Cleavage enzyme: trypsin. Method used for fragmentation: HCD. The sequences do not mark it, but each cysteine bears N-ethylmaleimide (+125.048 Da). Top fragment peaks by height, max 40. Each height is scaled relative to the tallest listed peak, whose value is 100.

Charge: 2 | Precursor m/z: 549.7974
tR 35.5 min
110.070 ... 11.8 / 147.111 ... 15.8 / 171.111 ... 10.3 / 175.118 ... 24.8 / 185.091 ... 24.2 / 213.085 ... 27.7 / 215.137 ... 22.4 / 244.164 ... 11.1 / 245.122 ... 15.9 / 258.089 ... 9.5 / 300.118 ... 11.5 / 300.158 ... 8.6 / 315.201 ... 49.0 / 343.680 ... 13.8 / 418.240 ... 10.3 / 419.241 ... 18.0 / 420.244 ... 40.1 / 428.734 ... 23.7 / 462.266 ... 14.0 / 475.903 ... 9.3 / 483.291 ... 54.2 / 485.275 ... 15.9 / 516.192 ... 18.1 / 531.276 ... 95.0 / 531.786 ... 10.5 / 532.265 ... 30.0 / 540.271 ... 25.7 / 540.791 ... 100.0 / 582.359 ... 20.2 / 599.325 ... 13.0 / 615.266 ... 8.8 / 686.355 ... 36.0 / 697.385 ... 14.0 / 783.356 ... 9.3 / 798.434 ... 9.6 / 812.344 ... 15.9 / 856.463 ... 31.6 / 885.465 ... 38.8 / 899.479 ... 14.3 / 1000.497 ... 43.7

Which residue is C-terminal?
R = arginine.

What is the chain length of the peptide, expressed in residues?
Length: 10 residues.

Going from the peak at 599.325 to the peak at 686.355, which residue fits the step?
A gap of 87.030 fits serine (S), residue mass 87.032.

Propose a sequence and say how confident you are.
{"ELGLSHSLSR": "firm, 99%"}

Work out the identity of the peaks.
540.791 = parent-18^2 | 686.355 = y6 | 856.463 = y8 | 175.118 = y1 | 428.734 = y8^2 | 215.137 = a2 | 485.275 = y9^2 | 245.122 = y2-17 | 462.266 = y4 | 343.680 = y6^2 | 599.325 = y5 | 110.070 = immonium H | 300.158 = b3

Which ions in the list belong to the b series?
b3.